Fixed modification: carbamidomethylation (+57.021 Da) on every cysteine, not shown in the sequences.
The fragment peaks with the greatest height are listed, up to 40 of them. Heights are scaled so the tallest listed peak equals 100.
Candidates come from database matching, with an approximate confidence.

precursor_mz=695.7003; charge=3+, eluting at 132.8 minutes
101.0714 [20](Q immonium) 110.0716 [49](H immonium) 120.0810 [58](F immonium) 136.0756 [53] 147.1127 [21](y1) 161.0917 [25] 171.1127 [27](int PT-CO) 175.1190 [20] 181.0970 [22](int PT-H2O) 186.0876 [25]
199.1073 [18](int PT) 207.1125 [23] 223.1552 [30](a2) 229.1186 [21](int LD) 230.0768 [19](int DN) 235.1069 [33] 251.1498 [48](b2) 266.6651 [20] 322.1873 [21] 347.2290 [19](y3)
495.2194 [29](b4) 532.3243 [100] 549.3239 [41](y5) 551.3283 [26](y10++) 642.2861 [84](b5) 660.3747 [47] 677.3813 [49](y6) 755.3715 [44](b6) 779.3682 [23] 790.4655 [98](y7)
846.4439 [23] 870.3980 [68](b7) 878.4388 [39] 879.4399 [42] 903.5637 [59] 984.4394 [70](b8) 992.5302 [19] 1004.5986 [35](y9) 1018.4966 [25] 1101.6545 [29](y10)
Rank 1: HLDEFLDNPTLLQTTSIK
Chance of being right: 0.99
Alternatives: nothing close
PTMs: none
Chemical formula: C93H149N23O31
Calculated mass: 2084.0790 Da
Source protein: AAEL008829-PA (AaeL_AAEL008829, A0A1S4FKP5)
Residues: 937-954

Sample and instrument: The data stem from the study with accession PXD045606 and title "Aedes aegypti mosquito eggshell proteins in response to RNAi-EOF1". This sample is of Aedes aegypti aegypti origin. Sample conditions: material: eggshell from mature ovarian follicles; extract: 6 M guanidine hydrochloride extraction, gel band; time: 4 days after blood meal. Proteins were digested with trypsin. What were the spectra measured on? Q Exactive Plus.